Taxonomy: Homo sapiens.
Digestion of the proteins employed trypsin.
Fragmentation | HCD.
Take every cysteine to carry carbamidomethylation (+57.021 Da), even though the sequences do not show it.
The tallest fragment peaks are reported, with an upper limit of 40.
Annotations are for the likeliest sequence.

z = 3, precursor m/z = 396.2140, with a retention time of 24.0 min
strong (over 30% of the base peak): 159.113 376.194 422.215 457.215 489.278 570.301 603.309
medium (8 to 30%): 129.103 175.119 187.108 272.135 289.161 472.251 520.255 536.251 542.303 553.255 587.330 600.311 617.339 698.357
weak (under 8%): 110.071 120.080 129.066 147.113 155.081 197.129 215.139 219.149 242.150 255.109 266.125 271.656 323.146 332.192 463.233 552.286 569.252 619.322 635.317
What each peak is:
  175.119 y1+
  289.161 y2+
  376.194 y3+
  489.278 y4+
  617.339 y5+
  272.135 b2+
  457.215 b4+
  570.301 b5+
  698.357 b6+
  472.251 y4-NH3+
  600.311 y5-NH3+
  255.109 b2-NH3+
  552.286 b5-H2O+
  542.303 a5+
  242.150 int LQ
Top candidate: DRANLQLSNR
Confidence in the match: 99%
PTMs: none
Molecular formula: C47H83N19O17
Precursor mass error: -1.1 ppm
Intensity explained: 60%
Observed mass: 1185.620 Da
Order not fixed by the main ion series: D1-R2, A3-N4